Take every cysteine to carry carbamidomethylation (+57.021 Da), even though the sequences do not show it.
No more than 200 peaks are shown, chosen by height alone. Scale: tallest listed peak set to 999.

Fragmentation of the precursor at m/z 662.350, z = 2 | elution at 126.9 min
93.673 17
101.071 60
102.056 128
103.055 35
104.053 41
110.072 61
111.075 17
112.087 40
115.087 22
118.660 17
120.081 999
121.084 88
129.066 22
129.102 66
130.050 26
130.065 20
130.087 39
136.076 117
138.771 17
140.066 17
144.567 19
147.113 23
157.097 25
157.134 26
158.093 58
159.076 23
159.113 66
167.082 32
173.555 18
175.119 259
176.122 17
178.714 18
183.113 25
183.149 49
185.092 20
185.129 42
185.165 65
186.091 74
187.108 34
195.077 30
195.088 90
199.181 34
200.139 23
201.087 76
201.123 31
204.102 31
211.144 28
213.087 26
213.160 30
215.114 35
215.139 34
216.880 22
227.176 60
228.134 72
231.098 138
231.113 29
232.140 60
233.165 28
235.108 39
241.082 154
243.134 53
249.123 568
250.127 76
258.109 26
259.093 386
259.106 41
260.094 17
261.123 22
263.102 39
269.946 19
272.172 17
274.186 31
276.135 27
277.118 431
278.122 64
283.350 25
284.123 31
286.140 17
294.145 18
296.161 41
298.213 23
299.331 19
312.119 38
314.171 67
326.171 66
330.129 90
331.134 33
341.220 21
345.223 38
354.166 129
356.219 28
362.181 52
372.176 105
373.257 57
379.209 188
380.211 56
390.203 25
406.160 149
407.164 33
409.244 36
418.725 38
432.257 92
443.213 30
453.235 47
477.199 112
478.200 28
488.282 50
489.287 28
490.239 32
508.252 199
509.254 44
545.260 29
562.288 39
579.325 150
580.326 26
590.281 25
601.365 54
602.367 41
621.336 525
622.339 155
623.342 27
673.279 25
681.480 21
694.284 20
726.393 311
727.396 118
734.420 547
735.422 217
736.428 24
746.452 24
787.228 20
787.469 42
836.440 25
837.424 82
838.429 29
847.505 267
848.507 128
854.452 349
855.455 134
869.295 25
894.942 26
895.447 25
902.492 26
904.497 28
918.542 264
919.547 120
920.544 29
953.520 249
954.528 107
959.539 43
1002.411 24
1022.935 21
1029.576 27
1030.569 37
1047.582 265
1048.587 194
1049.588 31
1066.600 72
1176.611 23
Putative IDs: {"FEEALLLEFGR": "99%"}
Modified residues: none
Matched intensity: 63%
Backbone bonds with an ion: 9 of 10
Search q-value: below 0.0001
Observed mass: 1322.685 Da
Order taken from the database: F1-E2
Assignments: y1 +R 175.119; y2 +G 232.140; y3 +F 379.209; y4 +E 508.252; y5 +L 621.336; y6 +L 734.420; y7 +L 847.505; y8 +A 918.542; y9 +E 1047.582; b2 +FE 277.118; b3 +E 406.160; b4 +A 477.199; b5 +L 590.281; y1-NH3 158.093; y2-NH3 215.114; y3-NH3 362.181; y4-H2O 490.239; y9-H2O 1029.576; b2-H2O 259.106; a2 249.123; a5 562.288; int AL-CO 157.134; int AL 185.129; int LL-CO 199.181; int EA 201.087; int LE-CO 215.139; int LL 227.176; int EE-CO 231.098; int EE-H2O 241.082; int LE 243.134; int EE 259.093; int EAL-H2O 296.161; int ALL 298.213; int EEA-H2O 312.119; int EAL 314.171; int EEA 330.129; int LLE 356.219; int LEF 390.203; int EEAL 443.213; imm. E 102.056; imm. R-NH3 112.087; imm. F 120.081; imm. F iso1 121.084; y1 iso1 176.122; a2 iso1 250.127; int EE iso1 260.094; b2 iso1 278.122; int EEA iso1 331.134; y3 iso1 380.211; b3 iso1 407.164; b4 iso1 478.200; y4 iso1 509.254; y5 iso1 622.339; y5 iso2 623.342; y6 iso1 735.422; y6 iso2 736.428; y7 iso1 848.507; y8 iso1 919.547; y8 iso2 920.544; y9 iso1 1048.587; y9 iso2 1049.588

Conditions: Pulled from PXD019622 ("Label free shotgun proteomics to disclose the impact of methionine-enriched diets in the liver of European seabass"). Taxonomy: Dicentrarchus labrax. Conditions of this sample: material: liver; time: 85 days of feeding. Cleaved with trypsin. Analysis was carried out on Q Exactive.